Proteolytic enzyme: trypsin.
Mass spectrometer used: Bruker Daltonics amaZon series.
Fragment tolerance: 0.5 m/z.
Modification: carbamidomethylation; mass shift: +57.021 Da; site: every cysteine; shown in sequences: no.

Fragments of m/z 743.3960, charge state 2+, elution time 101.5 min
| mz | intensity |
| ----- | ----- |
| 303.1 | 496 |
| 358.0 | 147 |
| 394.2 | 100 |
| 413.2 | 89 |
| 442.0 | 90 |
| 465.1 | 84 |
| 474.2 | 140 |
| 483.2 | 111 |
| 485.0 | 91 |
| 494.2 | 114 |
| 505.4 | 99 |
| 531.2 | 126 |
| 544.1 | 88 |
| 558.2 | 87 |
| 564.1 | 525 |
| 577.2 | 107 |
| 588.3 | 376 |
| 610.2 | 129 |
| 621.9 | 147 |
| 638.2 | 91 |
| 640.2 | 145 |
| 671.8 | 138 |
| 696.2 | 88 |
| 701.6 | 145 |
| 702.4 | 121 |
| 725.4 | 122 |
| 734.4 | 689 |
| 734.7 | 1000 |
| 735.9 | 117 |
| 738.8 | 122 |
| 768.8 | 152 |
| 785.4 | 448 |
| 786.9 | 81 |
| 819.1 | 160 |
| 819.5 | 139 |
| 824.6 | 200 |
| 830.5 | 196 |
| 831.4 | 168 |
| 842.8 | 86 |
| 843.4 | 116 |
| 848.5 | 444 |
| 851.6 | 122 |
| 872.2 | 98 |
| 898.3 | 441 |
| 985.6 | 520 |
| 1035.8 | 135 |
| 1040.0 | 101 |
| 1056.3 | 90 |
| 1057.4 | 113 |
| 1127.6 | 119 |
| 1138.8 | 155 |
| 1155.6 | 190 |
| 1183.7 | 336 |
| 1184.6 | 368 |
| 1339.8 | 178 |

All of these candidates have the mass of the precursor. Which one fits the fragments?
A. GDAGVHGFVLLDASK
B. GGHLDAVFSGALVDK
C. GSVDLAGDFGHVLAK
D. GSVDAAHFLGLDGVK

Answer: D, GSVDAAHFLGLDGVK.

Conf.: very strong, 99%
Matched peaks:
  734.7 p-H2O++
  564.1 y11++
  985.6 y9
  303.1 y3
  785.4 b8
  848.5 y8
  898.3 b9
  588.3 y6
  1183.7 b12
  830.5 y8-H2O
  1339.8 b14
  621.9 y12++
  701.6 y7
  531.2 y5
  1127.6 y11
  483.2 b6-H2O
  638.2 b7